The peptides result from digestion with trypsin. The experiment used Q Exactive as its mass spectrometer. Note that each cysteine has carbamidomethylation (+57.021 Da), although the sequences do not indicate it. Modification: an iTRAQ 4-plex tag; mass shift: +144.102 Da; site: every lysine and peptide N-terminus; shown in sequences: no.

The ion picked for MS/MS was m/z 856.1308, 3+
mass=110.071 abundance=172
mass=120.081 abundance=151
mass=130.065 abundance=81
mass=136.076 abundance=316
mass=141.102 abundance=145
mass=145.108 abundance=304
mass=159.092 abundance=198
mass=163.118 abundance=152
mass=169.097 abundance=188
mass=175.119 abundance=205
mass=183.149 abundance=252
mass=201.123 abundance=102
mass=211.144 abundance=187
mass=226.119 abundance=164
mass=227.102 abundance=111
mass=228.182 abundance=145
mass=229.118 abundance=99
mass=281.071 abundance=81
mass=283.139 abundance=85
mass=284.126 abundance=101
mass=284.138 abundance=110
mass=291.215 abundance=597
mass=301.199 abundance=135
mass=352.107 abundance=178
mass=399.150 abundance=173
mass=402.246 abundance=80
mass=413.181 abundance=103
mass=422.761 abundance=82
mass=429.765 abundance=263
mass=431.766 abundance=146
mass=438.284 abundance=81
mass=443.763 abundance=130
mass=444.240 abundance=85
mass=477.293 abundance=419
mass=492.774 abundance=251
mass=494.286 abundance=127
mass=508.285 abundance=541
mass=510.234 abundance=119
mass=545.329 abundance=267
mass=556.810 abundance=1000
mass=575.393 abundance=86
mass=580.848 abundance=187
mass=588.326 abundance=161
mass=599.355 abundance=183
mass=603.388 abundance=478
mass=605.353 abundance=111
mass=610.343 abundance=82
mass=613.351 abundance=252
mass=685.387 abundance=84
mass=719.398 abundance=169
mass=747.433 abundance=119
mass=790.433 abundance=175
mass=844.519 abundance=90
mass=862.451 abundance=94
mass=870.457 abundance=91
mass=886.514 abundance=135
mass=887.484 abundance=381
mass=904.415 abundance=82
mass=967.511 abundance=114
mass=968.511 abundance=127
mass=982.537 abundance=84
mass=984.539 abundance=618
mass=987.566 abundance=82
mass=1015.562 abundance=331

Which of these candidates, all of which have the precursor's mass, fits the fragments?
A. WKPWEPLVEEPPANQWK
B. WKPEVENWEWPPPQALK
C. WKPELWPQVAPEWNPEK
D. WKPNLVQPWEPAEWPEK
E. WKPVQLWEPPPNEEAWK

A, which is WKPWEPLVEEPPANQWK.

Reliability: confident, 99%
Explained peaks: 141.102 int(PA-CO) | 145.108 whole tag | 159.092 W immonium | 169.097 int(PA) | 183.149 int(PL-CO) | 201.123 int(VE-CO) | 211.144 int(PL) | 227.102 int(EP) | 229.118 int(VE) | 283.139 int(PAN) | 284.138 int(PW) | 291.215 y1 | 413.181 int(PWE) | 443.763 b4 2+ | 444.240 y6 2+ | 477.293 y2 | 492.774 y7 2+ | 508.285 b5 2+ | 510.234 int(PWEP) | 556.810 b6 2+ | 575.393 a2 | 588.326 y3-NH3 | 603.388 b2 | 605.353 y3 | 613.351 b7 2+ | 719.398 y4 | 790.433 y5 | 870.457 y6-NH3 | 886.514 b4 | 887.484 y6 | 967.511 y7-NH3 | 968.511 y7-NH3 isotope | 984.539 y7 | 987.566 a5 | 1015.562 b5